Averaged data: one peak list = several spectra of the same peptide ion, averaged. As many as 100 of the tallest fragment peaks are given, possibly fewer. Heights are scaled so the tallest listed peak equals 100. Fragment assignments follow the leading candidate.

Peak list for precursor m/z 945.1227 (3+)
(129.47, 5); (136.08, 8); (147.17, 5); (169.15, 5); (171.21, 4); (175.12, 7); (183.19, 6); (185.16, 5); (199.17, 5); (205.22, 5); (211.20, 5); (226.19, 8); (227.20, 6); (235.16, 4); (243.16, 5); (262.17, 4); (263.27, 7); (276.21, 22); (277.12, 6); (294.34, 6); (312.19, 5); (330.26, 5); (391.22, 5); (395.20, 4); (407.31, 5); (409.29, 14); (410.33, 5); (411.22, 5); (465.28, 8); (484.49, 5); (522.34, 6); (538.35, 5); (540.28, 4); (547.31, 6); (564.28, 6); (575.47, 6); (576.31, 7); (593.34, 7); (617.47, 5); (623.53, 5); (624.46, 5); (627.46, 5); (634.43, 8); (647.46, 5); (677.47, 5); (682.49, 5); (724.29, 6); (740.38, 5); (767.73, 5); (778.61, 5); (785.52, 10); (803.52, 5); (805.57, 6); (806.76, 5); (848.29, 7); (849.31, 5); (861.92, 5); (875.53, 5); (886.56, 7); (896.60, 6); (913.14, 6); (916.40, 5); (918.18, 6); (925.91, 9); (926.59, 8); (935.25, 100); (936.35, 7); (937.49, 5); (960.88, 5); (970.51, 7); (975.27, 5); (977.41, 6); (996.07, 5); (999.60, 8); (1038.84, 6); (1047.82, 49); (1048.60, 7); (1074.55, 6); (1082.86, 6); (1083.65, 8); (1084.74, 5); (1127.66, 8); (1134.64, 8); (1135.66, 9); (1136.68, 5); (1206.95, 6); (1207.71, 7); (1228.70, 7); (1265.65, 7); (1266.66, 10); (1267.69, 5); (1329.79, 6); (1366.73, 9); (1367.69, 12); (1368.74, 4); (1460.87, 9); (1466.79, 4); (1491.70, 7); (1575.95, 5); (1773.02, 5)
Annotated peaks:
147.17,y1
547.31,y5
785.52,y7
999.60,y9
1127.66,y11
1228.70,y12
1329.79,y13
1460.87,y14
1575.95,y15
886.56,y17^2
935.25,y18^2
970.51,y19^2
1047.82,y21^2
263.27,b2
538.35,b4
740.38,b6
918.18,b18^2
925.91,y18-H2O^2
235.16,a2
Interpretation: FDFQMAPGAPPVDMTTGATIHTTEGLK
ID confidence: very strong
Other contenders: none
Molecular formula: C125H193N31O40S2 | Explained intensity: 34% | Bonds covered: 15 of 26 | Order taken from the database: F1-D2, F3-Q4, M5-A6, P7-G8, P11-V12, G17-A18, T19-I20, H21-T22, T23-L26

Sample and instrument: The sample was taken from Zea mays. Tandem mass spectra were obtained by HCD. Fragment masses are of low resolution, good to about 0.5 m/z.